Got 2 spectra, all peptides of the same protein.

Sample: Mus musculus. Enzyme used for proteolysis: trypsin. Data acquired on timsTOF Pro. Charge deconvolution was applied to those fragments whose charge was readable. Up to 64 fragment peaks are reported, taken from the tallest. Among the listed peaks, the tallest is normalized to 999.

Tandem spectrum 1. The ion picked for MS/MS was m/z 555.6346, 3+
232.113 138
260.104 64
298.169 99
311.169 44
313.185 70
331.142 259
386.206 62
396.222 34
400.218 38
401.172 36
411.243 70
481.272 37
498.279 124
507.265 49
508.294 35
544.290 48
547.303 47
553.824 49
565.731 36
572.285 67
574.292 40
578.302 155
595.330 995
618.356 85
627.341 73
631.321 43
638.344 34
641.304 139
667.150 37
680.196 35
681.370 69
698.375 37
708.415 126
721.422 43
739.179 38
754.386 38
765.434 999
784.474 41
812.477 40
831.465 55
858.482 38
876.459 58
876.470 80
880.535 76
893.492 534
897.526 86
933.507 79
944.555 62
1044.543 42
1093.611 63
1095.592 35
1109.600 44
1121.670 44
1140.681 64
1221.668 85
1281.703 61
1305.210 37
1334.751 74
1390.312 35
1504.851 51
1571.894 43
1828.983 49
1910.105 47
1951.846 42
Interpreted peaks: y3 +HVR = 411.243, y4 +S = 498.279, y5 +P = 595.330, y5²⁺ = 298.169, y6 +L = 708.415, y7 +G = 765.434, y8 +Q = 893.492, y10 +SI = 1093.611, y10²⁺ = 547.303, y12 +GA = 1221.668, y13 +L = 1334.751, y15 +VA = 1504.851, b2 +C[Carbamidomethyl]V = 260.104, b3 +A = 331.142, b6 +LGA = 572.285, y5-NH3 = 578.302, y8-NH3 = 876.470, b7-H2O = 641.304, b8-H2O = 754.386, a2 = 232.113, a6 = 544.290, ALGA internal = 313.185, QGLP internal = 396.222, ASIQ internal = 400.218
Proposed peptides:
- C[Carbamidomethyl]VALGASIQGLPSHVR (confident)

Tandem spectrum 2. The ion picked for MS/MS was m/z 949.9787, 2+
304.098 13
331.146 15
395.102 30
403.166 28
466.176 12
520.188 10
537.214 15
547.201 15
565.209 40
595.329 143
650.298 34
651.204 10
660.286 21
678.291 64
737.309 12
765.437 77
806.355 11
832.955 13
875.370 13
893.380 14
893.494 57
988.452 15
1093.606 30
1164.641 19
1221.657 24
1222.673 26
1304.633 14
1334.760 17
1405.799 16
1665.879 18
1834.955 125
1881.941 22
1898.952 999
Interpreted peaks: y5 = 595.329, y7 +GL = 765.437, y8 +Q = 893.494, y10 +SI = 1093.606, y11 +A = 1164.641, y12 +G = 1221.657, y13 +L = 1334.760, y14 +A = 1405.799, y16²⁺ +C[Carbamidomethyl]V = 832.955, b3 +SM[Oxidation]C[Carbamidomethyl] = 395.102, b5 +VA = 565.209, b6 +L = 678.291, b8 +GA = 806.355, b9 +S = 893.380, b13 = 1304.633, b5-H2O = 547.201, b6-H2O = 660.286, b9-H2O = 875.370, b10-H2O = 988.452, a5 = 537.214, a6 = 650.298, p = 1898.952
Proposed peptides:
- SM[Oxidation]C[Carbamidomethyl]VALGASIQGLPSHVR (confident)

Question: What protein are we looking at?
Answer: Perilipin-3 (Plin3, Q9DBG5).

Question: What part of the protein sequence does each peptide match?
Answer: SMCVALGASIQGLPSHVR (343-360), CVALGASIQGLPSHVR (345-360).

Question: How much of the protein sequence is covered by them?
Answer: Residue count: 18 covered of 437 total (4%).